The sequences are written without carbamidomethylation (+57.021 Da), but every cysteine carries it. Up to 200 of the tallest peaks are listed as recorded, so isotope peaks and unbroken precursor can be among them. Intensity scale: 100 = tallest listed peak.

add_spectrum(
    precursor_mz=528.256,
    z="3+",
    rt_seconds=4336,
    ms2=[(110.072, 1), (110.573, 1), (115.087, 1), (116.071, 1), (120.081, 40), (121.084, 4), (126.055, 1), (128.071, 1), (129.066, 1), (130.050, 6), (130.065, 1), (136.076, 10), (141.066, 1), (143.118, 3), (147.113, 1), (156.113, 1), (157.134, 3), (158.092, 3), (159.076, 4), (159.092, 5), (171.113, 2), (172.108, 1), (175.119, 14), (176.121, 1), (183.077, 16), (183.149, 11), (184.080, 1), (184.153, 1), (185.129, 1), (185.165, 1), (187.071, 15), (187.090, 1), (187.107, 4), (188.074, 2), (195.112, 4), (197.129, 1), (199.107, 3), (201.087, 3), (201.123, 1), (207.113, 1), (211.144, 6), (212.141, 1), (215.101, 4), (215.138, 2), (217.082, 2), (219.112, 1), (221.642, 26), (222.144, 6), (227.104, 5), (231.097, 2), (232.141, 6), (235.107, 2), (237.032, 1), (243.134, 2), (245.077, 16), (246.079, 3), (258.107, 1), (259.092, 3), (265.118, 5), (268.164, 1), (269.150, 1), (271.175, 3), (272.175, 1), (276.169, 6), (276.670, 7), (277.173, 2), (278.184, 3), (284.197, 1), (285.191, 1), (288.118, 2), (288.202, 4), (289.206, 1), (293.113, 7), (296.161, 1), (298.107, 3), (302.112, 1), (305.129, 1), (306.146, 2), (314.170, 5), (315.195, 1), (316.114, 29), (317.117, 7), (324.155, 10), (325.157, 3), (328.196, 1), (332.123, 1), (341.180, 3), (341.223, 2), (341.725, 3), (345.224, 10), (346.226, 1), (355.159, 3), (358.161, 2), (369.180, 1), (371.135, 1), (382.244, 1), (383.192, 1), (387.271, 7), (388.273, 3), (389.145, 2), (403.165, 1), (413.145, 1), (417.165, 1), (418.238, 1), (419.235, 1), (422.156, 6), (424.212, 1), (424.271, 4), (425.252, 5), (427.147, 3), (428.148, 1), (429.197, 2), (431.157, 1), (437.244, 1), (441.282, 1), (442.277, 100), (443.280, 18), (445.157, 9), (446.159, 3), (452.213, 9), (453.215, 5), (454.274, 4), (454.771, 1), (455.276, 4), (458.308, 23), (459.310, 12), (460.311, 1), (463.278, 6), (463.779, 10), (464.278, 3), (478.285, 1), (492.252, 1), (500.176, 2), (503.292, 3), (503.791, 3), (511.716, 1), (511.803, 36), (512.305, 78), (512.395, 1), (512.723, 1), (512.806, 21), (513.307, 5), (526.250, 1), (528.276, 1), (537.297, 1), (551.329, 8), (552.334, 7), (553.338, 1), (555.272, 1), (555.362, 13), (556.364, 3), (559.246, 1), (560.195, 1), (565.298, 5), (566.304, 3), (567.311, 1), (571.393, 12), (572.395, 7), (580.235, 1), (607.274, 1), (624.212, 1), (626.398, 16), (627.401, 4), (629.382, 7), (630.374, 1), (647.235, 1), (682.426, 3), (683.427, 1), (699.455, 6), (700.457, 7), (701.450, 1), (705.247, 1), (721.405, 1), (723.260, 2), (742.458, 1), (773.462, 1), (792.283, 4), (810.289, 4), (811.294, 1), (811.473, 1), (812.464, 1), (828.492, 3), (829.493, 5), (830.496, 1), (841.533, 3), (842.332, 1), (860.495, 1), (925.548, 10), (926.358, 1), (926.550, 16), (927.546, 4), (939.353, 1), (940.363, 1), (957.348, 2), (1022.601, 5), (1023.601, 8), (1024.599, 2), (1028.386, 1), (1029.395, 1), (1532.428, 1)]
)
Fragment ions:
* 175.119 = y(1) +R
* 232.141 = y(2) +G
* 345.224 = y(3) +I
* 442.277 = y(4) +P
* 221.642 = y(4)^2
* 555.362 = y(5) +L
* 278.184 = y(5)^2
* 626.398 = y(6) +A
* 773.462 = y(7) +F
* 860.495 = y(8) +S
* 293.113 = b(2) +YE
* 422.156 = b(3) +E
* 723.260 = b(5) +WD
* 810.289 = b(6) +S
* 158.092 = y(1)-NH3
* 328.196 = y(3)-NH3
* 425.252 = y(4)-NH3
* 705.247 = b(5)-H2O
* 792.283 = b(6)-H2O
* 939.353 = b(7)-H2O
* 265.118 = a(2)
* 268.164 = int. PIG
* 306.146 = int. SFA
* 371.135 = int. WDS-H2O
* 389.145 = int. WDS
* 413.145 = int. EWD-H2O
* 431.157 = int. EWD
* 560.195 = int. EEWD
* 120.081 = immonium F
* 136.076 = immonium Y
* 159.092 = immonium W
* 121.084 = immonium F iso1
* 176.121 = y(1) iso1
* 222.144 = y(4)^2 iso1
* 346.226 = y(3) iso1
* 443.280 = y(4) iso1
* 556.364 = y(5) iso1
* 627.401 = y(6) iso1
* 811.294 = b(6) iso1
* 940.363 = b(7)-H2O iso1
Candidate sequences:
- YEEWDSFALPIGR (near certain)
PTMs: none | Intensity explained: 33% | Backbone bonds with an ion: 10 of 12 | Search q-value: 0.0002 | Precursor neutral mass: 1581.746 Da | Residues whose order the peaks leave open: Y1-E2, W4-D5

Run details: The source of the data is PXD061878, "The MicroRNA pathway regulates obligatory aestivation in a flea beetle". Sample organism: Psylliodes chrysocephalus. The sample: material: whole body, adult females (pool of 4). Digestion of the proteins employed trypsin. Fragmentation by HCD; spectra measured on Q Exactive.